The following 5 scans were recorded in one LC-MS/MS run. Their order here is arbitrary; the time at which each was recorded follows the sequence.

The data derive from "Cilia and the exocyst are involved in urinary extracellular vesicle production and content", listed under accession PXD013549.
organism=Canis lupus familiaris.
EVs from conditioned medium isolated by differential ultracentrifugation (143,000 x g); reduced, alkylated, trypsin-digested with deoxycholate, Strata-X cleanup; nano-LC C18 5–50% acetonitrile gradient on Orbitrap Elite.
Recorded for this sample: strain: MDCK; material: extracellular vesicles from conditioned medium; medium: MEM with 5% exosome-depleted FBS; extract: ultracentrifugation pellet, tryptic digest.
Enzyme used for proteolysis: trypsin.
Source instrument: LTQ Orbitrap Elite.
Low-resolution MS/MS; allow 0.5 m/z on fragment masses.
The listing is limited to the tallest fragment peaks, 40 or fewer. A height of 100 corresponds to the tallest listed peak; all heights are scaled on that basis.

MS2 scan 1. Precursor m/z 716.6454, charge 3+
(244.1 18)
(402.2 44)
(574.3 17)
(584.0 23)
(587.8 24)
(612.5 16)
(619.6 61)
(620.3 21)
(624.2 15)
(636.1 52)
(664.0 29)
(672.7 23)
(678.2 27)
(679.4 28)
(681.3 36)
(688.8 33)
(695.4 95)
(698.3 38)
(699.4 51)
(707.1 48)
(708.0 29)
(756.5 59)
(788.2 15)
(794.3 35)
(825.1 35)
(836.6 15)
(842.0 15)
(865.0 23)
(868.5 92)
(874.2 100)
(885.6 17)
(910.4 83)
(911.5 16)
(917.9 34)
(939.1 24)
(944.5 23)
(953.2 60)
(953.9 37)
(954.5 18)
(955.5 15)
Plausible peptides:
* LEAVSHASDM[+15.9949]HC[+57.0215]GYGDSAPK (confidence 0.98)
Fragment ions:
244.1  y2
402.2  y4
574.3  y6
619.6  y11²⁺
636.1  y18³⁺
678.2  b12²⁺
756.5  y14²⁺
788.2  b14²⁺
794.3  y8
825.1  y15²⁺
865.0  b16-H2O²⁺
868.5  y16²⁺
874.2  b16²⁺
910.4  b9
911.5  b9 M+1
917.9  y17²⁺ or b17²⁺
953.9  y18²⁺
954.5  y9
RT: 40.6 min

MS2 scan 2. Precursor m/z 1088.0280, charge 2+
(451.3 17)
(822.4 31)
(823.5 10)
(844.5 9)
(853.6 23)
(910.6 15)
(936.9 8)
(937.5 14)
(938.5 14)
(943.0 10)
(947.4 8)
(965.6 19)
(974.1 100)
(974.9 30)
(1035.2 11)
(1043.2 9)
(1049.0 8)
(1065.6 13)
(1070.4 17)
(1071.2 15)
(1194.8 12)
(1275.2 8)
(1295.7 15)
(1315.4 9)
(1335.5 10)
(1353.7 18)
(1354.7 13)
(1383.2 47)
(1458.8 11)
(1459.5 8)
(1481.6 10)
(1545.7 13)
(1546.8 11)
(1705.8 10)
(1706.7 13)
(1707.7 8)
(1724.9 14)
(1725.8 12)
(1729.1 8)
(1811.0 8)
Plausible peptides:
* LDGALC[+57.0215]SYTEKDKQDYLR (confidence 0.99)
Fragment ions:
451.3  y3
822.4  y6
823.5  y6 M+1
844.5  y13-H2O²⁺
853.6  y13²⁺
937.5  y7
974.1  y16²⁺
1065.6  y8
1194.8  y9
1295.7  y10
1353.7  b12
1354.7  b12 M+1
1458.8  y11
1481.6  b13
1545.7  y12
1546.8  y12 M+1
1705.8  y13
1706.7  b15-H2O
1707.7  b15-H2O M+1
1724.9  b15
1725.8  b15 M+1
RT: 74.7 min

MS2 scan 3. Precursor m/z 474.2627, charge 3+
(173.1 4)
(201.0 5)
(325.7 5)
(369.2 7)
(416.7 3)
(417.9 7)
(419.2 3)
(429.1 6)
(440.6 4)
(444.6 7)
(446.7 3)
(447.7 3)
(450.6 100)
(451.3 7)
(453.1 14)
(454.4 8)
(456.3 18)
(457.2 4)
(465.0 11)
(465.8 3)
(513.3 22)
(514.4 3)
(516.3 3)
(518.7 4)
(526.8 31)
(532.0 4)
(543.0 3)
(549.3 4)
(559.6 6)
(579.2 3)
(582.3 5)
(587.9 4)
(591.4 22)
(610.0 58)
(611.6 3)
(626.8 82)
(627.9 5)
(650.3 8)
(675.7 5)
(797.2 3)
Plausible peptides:
* APAEFAALHGPALR (confidence 0.99)
Fragment ions:
369.2  b4
417.9  y8²⁺
450.6  y13³⁺
453.1  y9²⁺
456.3  y4
457.2  y4 M+1
513.3  y5
514.4  y5 M+1
516.3  b5
526.8  y10²⁺
591.4  y11²⁺
626.8  y12²⁺
650.3  y6
RT: 82.8 min

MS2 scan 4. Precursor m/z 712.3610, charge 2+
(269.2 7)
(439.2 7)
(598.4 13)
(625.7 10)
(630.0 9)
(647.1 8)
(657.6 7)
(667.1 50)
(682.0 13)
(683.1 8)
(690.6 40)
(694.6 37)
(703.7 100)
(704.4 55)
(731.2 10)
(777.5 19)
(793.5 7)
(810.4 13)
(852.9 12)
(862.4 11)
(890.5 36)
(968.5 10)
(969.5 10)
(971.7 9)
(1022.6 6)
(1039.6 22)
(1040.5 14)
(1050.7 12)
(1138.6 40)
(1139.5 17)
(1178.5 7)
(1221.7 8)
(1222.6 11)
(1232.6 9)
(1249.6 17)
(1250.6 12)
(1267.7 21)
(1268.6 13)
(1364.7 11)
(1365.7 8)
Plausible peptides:
* REVAGTYLC[+57.0215]QAR (confidence 0.99)
Fragment ions:
269.2  b2-NH3
439.2  b4-NH3
703.7  prec-H2O²⁺
777.5  b7
793.5  y6-NH3
810.4  y6
890.5  b8
968.5  y8
1039.6  y9
1040.5  y9 M+1
1050.7  b9
1138.6  y10
1139.5  y10 M+1
1178.5  b10
1232.6  b11-NH3
1249.6  b11
1267.7  y11
1268.6  y11 M+1
RT: 49.2 min

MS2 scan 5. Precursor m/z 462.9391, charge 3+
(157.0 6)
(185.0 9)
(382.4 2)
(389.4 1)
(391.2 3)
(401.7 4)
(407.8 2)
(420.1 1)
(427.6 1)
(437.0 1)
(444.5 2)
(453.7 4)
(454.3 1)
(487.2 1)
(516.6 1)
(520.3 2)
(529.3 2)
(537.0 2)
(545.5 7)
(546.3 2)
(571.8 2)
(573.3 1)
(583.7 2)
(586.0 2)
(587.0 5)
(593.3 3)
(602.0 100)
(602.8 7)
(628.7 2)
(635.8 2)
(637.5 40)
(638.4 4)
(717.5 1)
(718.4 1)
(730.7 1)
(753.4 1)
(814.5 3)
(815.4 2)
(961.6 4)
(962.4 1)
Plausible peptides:
* LAIKFPDDQIVK (confidence 0.99)
Fragment ions:
157.0  a2
185.0  b2
401.7  y10³⁺
407.8  y7²⁺
602.0  y10²⁺
637.5  y11²⁺
814.5  y7
815.4  y7 M+1
961.6  y8
962.4  y8 M+1
RT: 97.0 min